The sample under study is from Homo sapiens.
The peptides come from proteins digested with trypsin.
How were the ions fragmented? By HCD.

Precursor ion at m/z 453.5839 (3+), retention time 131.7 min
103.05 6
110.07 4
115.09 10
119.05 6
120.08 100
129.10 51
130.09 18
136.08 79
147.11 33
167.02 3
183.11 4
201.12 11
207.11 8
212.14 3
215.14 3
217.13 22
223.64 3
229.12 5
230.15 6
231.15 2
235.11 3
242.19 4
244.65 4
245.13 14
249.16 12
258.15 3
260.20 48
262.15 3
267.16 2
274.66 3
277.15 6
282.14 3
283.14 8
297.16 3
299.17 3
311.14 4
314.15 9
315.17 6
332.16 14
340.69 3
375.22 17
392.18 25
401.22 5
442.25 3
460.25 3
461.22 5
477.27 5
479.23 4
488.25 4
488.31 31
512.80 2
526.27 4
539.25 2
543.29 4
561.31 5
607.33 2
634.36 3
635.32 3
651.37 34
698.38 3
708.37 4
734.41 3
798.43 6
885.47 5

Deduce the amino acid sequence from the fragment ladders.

In neutral form, the 3+ precursor at m/z 453.5839 has a mass of 1357.730 Da.

Start at 19.018 (water plus a proton) and follow the y series from the C-terminus:
y1 147.11: +128.09 = K
y2 260.20: +113.09 = L/I
y3 375.22: +115.02 = D
y4 488.31: +113.09 = L/I
y5 651.37: +163.06 = Y
y6 798.43: +147.06 = F
y7 885.47: +87.04 = S
The last y ion falls 473.27 short of MH+, which corresponds to a gap, not read here

The b series goes from the N-terminus, and its starting value is a proton (1.007):
b2 230.15: +229.14 = a gap consistent with K + T
b(n) 561.31: +331.16 = a gap, not read here
b(n) 708.37: +147.06 = F

Between the cleavages of b 230.15 and y 885.47, by the precursor mass: 244.12 = a gap consistent with F + P, or L/I + M

Together the steps give (229.14 Da)(244.12 Da)SFYLDLK, with each open stretch written as its mass. Read L as L or I.

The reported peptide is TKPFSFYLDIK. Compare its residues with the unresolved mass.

229.14 = TK (calculated 229.143)
244.12 = PF (calculated 244.121)
Calculated mass 1357.728 Da; observed 1357.730 Da.

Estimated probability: 0.99
Explained peaks: imm F = 120.08 | imm Y = 136.08 | y1-H2O+ = 129.10 | y2+ = 260.20 | y5+ = 651.37 | y1+ = 147.11 | y4+ = 488.31 | int. YLD = 392.18 | int. PF-CO = 217.13 | y1-NH3+ = 130.09 | y3+ = 375.22 | int. PF = 245.13 | int. PFS = 332.16 | int. YL-CO = 249.16 | int. LD-CO = 201.12 | int. PFS-H2O = 314.15 | int. FS-CO = 207.11 | int. FY-CO = 283.14 | int. YL = 277.15 | y6+ = 798.43 | b2+ = 230.15 | int. LD = 229.12 | y7+ = 885.47 | b5+ = 561.31 | int. PFSF = 479.23 | int. FY = 311.14 | b5-H2O+ = 543.29 | b6+ = 708.37 | y2-H2O+ = 242.19 | int. FS = 235.11 | int. KPFS = 460.25 | b2-H2O+ = 212.14 | int. FYLD = 539.25